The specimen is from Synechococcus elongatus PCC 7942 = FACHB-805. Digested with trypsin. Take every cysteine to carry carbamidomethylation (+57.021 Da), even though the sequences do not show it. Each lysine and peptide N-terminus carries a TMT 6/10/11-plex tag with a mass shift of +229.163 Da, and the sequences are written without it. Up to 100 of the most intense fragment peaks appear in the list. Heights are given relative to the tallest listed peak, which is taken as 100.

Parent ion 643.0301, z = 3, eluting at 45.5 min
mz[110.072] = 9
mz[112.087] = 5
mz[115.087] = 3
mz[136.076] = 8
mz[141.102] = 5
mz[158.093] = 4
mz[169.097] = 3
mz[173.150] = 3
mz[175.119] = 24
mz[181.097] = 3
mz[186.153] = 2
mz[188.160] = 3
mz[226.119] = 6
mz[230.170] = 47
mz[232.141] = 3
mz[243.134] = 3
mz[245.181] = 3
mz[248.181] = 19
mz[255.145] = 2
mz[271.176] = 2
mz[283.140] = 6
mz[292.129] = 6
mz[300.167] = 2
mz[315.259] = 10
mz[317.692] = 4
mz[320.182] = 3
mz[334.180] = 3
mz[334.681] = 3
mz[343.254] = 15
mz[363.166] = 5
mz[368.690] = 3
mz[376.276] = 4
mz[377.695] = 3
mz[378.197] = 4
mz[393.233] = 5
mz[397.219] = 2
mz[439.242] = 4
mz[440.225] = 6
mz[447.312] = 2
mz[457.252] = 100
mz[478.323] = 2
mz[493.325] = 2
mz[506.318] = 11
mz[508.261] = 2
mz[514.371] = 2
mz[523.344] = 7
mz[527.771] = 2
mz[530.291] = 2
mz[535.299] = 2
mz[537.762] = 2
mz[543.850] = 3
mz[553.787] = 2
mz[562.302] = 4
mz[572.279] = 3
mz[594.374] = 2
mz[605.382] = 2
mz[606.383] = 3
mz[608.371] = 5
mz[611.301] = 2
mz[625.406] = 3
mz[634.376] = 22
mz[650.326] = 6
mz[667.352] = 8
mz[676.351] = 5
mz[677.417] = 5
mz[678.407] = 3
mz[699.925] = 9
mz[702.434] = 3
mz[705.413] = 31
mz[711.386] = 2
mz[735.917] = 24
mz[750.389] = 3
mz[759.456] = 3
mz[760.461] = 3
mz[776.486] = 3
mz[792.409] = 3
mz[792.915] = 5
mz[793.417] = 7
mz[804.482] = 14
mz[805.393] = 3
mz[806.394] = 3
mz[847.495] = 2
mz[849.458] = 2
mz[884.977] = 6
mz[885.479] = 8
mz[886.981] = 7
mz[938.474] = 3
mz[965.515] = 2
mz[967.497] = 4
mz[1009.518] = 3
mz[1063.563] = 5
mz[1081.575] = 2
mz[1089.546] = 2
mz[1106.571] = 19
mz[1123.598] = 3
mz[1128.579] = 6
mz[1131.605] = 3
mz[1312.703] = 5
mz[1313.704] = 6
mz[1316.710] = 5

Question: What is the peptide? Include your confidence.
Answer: LYQAVPANLRDPQGR (prob. 99%)

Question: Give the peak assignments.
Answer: imm(R-NH3) = 112.087, imm(Y) = 136.076, int(PA-CO) = 141.102, y1-NH3 = 158.093, int(PA) = 169.097, y1 = 175.119, int(PQ) = 226.119, cleaved tag = 230.170, y2 = 232.141, int(PAN) = 283.140, int(YQ) = 292.129, a1 = 315.259, b1 = 343.254, int(YQA) = 363.166, y4-H2O = 439.242, y4-NH3 = 440.225, y4 = 457.252, a2 = 478.323, b2 = 506.318, y10-NH3++ = 553.787, y10++ = 562.302, y5 = 572.279, a3 = 606.383, b3 = 634.376, int(PANLRD) = 667.352, a4 = 677.417, b10++ = 678.407, b4 = 705.413, y13++ = 711.386, b11++ = 735.917, a5 = 776.486, y14++ = 792.915, y14++ iso1 = 793.417, b5 = 804.482, y8-NH3 = 938.474, y9-NH3 = 1009.518, y10-NH3 = 1106.571, y10 = 1123.598

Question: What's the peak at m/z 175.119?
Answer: Assignment for m/z 175.119: y1, i.e. the last residue (R), charge 1+.